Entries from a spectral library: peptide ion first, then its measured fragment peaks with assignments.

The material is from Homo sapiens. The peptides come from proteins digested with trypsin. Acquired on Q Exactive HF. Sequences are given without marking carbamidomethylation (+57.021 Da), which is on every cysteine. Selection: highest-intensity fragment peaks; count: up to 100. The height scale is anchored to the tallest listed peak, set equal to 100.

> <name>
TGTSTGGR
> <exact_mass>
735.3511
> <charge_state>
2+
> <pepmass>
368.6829
(57.07 45)
(57.07 4)
(59.05 5)
(68.56 5)
(68.56 8)
(68.57 5)
(68.57 5)
(69.07 10)
(69.97 4)
(70.07 4)
(71.09 83)
(74.06 73) = a1
(74.06 5)
(84.05 11)
(85.10 49)
(90.09 35)
(91.06 5)
(93.04 4)
(101.06 41)
(103.65 3)
(105.03 31)
(105.04 4)
(110.07 100)
(111.12 7)
(112.09 4) = immonium R-NH3
(113.07 5)
(123.04 7)
(131.08 21) = a2
(138.07 5)
(149.02 4)
(149.05 8)
(159.03 4)
(159.08 39) = b2
(167.06 54)
(171.08 5)
(172.86 4)
(173.05 4)
(175.12 9) = y1
(183.07 6)
(183.98 7)
(189.09 5)
(193.97 23)
(197.01 33)
(201.99 5)
(211.98 57)
(214.12 9)
(215.02 17)
(221.11 6)
(225.01 40)
(225.03 7)
(225.99 4)
(230.12 4) = y5-H2O^2+
(236.88 7)
(239.16 24)
(240.98 7)
(241.07 8)
(243.02 44)
(243.04 8)
(243.06 71)
(249.04 4)
(250.03 16)
(252.01 6)
(254.89 17)
(257.00 7)
(260.12 6) = b3
(266.06 14)
(268.04 44)
(270.02 7)
(271.64 28)
(273.14 19)
(276.91 9)
(280.64 7) = y6-H2O^2+
(289.13 5)
(289.16 22) = y3
(289.65 6) = y6^2+
(293.11 6)
(294.92 43)
(295.10 5)
(299.06 36)
(301.13 7)
(305.11 5)
(309.15 39) = y7-H2O^2+
(312.03 4)
(313.03 4)
(327.08 51)
(327.44 4)
(329.15 9)
(333.14 7)
(344.52 4)
(351.15 28)
(359.68 13) = precursor-H2O^2+
(390.21 34) = y4
(436.22 28)
(477.24 37) = y5
(578.28 25) = y6
(599.28 37)
(635.31 16) = y7
(664.95 4)
(748.22 5)
Estimated probability: 99%